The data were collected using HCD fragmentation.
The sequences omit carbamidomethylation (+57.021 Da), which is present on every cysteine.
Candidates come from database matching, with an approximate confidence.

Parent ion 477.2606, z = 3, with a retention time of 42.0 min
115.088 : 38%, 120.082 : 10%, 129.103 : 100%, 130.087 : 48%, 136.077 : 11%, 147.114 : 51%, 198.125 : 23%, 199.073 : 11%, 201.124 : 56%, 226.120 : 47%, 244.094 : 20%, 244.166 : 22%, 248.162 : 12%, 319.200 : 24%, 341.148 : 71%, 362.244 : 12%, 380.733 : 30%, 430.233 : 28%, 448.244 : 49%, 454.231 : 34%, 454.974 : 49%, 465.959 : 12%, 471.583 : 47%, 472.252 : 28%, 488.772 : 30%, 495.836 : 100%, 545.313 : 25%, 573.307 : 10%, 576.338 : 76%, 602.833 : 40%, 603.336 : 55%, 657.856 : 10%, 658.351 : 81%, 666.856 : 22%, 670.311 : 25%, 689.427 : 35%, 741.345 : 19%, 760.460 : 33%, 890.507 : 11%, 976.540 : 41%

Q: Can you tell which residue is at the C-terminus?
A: It is lysine (K).

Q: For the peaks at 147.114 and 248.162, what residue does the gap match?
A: The gap comes to 101.048. The residue that fits is threonine (T), residue mass 101.048.

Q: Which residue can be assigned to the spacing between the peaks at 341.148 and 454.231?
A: The separation is 113.083, consistent with leucine or isoleucine (L/I) at residue mass 113.084.

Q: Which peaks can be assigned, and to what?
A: y1 +K (147.114); y2 +T (248.162); y3 +A (319.200); y4 +E (448.244); y5 +K (576.338); y6 +L (689.427); y7 +A (760.460); y7 2+ (380.733); y9 +SE (976.540); y9 2+ (488.772); y10 2+ +L (545.313); y11 2+ +D (602.833); y12 2+ +Q (666.856); b2 +PQ (226.120); b3 +D (341.148); b4 +L (454.231); b6 +SE (670.311); b7 +A (741.345); y1-H2O (129.103); y1-NH3 (130.087); y4-H2O (430.233); y12-H2O 2+ (657.856); y12-NH3 2+ (658.351); a2 (198.125); p-NH3 3+ (471.583); int LS (201.124); int QD (244.094); y11 2+ M+1 (603.336)

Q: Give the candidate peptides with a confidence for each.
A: PQDLSEALKEATK
Reliability: 99%

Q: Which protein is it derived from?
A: Heme oxygenase 1 (HMOX1, P09601), residues 10 to 22.

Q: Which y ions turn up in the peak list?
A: y1, y2, y3, y4, y5, y6, y7, y9, y10, y11 and y12.